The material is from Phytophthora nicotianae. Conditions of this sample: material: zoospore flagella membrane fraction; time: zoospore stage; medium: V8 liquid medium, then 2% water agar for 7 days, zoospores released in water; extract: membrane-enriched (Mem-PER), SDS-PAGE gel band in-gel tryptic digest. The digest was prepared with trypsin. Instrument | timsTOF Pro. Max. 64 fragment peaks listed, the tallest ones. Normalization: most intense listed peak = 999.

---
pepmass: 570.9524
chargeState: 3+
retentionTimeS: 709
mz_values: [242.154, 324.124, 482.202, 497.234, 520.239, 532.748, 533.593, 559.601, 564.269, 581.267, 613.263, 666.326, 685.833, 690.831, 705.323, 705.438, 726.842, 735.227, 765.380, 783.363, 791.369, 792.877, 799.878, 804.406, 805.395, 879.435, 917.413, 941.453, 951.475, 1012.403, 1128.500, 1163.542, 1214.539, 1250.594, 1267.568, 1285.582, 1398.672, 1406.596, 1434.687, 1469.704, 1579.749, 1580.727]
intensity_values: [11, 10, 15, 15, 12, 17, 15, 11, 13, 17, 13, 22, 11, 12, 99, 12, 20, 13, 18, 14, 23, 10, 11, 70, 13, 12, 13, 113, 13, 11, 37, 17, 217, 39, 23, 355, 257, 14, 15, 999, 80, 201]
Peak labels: 520.239: y4, 705.323: y6, 941.453: y8, 564.269: y10^2, 1214.539: y11, 1285.582: y12, 1398.672: y13, 1469.704: y14, 242.154: b2, 1267.568: y12-18, 690.831: y13-18^2, 726.842: y14-17^2, 1579.749: y15-18, 1580.727: y15-17
Candidate: LQAIASGEHVNATEDR
Probability correct: 90%
Formula: C70H115N23O27
Theoretical neutral mass: 1709.8333 Da
Error: +1.2 ppm
Intensity explained: 83%
Bond coverage: 8 of 15
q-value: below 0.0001
Measured neutral mass: 1709.835 Da
Order taken from the database: L1-Q2, G7-E8, H9-V10, N11-A12, T13-R16